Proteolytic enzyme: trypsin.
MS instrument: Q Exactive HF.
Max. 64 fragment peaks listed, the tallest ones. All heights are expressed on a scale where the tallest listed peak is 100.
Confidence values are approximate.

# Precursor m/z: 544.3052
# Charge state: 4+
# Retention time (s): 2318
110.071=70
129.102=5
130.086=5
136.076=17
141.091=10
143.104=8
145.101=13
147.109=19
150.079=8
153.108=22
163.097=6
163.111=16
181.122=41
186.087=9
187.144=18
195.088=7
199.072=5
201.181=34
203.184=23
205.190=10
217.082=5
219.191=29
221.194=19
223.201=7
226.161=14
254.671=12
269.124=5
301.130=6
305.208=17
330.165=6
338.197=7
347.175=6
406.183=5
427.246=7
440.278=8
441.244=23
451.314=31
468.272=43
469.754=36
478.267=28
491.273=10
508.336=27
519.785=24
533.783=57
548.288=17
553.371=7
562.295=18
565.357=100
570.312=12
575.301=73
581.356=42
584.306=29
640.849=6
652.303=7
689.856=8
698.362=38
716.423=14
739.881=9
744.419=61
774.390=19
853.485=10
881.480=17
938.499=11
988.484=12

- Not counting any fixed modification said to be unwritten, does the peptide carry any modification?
  Yes. What should be reported: an iTRAQ 8-plex tag on the N-terminus and an iTRAQ 8-plex tag on K14.

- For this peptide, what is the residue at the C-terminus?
  Lysine [K].

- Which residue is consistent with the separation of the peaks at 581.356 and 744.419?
  The gap comes to 163.063. The residue that fits is tyrosine (Y), residue mass 163.063.

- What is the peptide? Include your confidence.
    (+304.21)-YLYHGQTLDTLGGK(+304.21) | 0.99

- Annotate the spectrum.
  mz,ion
451.314,y1 +K(+304.21)
226.161,y1²⁺
508.336,y2 +G
254.671,y2²⁺
565.357,y3 +G
468.272,b1 +(+304.21)-Y
581.356,b2 +L
744.419,b3 +Y
881.480,b4 +H
441.244,b4²⁺
938.499,b5 +G
469.754,b5²⁺
533.783,b6²⁺ +Q
584.306,b7²⁺ +T
640.849,b8²⁺ +L
698.362,b9²⁺ +D
575.301,b7-H2O²⁺
689.856,b9-NH3²⁺
739.881,b10-H2O²⁺
440.278,a1
553.371,a2
716.423,a3
853.485,a4
186.087,internal-GQ
195.088,internal-HG
199.072,internal-DT-H2O
217.082,internal-DT
301.130,internal-YH
330.165,internal-TLD
110.071,imm H
136.076,imm Y
305.208,intact tag

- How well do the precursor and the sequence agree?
  Theoretical m/z 544.3071; mass error -3.5 ppm.

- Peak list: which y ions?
  y1, y2 and y3.

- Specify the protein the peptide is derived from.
  Transforming growth factor-beta-induced protein ig-h3 (TGFBI, A0A452DR78), residues 448 to 461.